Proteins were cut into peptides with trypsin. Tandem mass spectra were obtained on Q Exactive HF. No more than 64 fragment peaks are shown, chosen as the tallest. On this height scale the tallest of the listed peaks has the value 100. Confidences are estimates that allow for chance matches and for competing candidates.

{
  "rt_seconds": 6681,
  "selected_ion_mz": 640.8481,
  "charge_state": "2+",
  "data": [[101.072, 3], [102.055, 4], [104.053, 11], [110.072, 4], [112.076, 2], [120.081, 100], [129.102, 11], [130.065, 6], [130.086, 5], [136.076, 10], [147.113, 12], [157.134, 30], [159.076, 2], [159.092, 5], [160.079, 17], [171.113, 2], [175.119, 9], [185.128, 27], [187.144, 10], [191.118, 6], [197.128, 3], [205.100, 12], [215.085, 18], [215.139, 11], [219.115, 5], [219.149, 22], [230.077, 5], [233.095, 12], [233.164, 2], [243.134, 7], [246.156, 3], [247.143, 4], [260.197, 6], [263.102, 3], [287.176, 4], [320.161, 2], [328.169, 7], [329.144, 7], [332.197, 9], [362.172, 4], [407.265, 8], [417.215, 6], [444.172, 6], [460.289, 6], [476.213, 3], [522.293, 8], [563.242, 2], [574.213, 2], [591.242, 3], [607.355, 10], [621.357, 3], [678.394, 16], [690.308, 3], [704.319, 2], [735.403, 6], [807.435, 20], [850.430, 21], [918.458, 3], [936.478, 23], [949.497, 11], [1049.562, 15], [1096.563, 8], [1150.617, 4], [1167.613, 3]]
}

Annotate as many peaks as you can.
immonium F = 120.08 | y1-H2O+ = 129.10 | y1-NH3+ = 130.09 | y1+ = 147.11 | a2+ = 157.13 | b2+ = 185.13 | FV-CO internal = 219.15 | DN internal = 230.08 | FV internal = 247.14 | y2+ = 260.20 | DF internal = 263.10 | VDN internal = 329.14 | b3+ = 332.20 | FVD internal = 362.17 | y3+ = 407.27 | DNVD internal = 444.17 | FVDN internal = 476.21 | y4+ = 522.29 | y5+ = 621.36 | y6+ = 735.40 | y7+ = 850.43 | y8+ = 949.50 | y9+ = 1096.56 | y10+ = 1167.61

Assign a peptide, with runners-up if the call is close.
* LAFVDNVDFLK | 0.99